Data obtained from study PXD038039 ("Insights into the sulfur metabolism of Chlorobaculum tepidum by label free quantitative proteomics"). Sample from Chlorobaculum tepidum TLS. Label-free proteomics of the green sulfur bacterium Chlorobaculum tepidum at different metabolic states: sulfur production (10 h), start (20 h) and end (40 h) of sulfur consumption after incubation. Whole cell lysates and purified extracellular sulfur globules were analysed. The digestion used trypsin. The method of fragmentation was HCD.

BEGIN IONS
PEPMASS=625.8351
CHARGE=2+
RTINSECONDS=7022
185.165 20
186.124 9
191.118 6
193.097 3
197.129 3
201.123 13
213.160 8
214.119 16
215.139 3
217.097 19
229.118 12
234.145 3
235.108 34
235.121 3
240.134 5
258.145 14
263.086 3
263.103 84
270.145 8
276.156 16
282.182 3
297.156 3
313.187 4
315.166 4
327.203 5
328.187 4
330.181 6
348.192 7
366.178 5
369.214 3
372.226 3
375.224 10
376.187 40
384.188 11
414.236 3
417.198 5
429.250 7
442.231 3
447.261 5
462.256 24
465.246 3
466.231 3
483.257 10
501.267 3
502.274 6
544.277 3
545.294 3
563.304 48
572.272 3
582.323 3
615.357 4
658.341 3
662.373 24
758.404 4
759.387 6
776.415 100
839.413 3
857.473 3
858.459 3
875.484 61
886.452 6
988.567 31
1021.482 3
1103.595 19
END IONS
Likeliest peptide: FDLVNVTSVEK
Probability correct: 99%
Runners-up: none close
PTMs: none
Chemical formula: C56H91N13O19
Calculated mass: 1249.6554 Da
Precursor mass error: +0.2 ppm
Share of listed intensity explained: 81%
From protein: DUF3467 domain-containing protein (CT0924, Q8KDX0)
Observed mass: 1249.656 Da
Identified fragments: int(LV-28) 185.165 | int(VN-28) 186.124 | int(VT) 201.123 | int(LV) 213.160 | int(VN) 214.119 | int(DL) 229.118 | a2 235.108 | y2-18 258.145 | b2 263.103 | y2 276.156 | int(NVT-18) 297.156 | int(VNV) 313.187 | int(NVT) 315.166 | int(LVN) 327.203 | int(DLV) 328.187 | a3 348.192 | y3 375.224 | b3 376.187 | int(VNVT) 414.236 | int(TSVE) 417.198 | int(DLVN) 442.231 | y4 462.256 | y5-18 545.294 | y5 563.304 | b5-17 572.272 | y6 662.373 | y7-18 758.404 | y7-17 759.387 | y7 776.415 | y8-18 857.473 | y8-17 858.459 | y8 875.484 | y9 988.567 | y10 1103.595